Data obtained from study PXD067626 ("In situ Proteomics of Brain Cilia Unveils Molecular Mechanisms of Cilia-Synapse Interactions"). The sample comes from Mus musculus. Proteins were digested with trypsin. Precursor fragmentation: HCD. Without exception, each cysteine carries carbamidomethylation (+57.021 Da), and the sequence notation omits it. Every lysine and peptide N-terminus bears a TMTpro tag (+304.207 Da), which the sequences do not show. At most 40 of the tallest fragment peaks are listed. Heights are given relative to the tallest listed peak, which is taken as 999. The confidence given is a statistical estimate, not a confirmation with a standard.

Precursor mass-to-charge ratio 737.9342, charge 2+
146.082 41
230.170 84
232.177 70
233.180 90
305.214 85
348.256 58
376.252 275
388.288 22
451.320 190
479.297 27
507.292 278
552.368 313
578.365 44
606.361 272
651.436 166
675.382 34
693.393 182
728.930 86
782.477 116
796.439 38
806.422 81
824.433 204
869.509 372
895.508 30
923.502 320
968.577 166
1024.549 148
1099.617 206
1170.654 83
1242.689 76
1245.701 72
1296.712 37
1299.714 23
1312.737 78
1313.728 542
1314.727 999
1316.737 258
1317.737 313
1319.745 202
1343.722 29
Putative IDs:
- AMVSMVTK (confidence 0.99)
Precursor mass error: -0.4 ppm; Share of listed intensity explained: 55%; Bond coverage: 7 of 7; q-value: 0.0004; Protein match: Ubiquitin-like modifier-activating enzyme 1 (Uba1, Q02053); Location: 219-226; Organism: Mus musculus; Termini: one end was not made by the enzyme; Order not shown by the fragments: none
What each peak is: y5 = 869.509, b6 = 923.502, y2 = 552.368, b2 = 507.292, b1 = 376.252, b3 = 606.361, y7 = 1099.617, b5 = 824.433, y1 = 451.320, b4 = 693.393, y3 = 651.436, y6 = 968.577, b7 = 1024.549, y4 = 782.477, precursor-H2O(2+) = 728.930, tag ion = 305.214, b5-H2O = 806.422, a1 = 348.256, a3 = 578.365, a5 = 796.439, b4-H2O = 675.382, a6 = 895.508, a2 = 479.297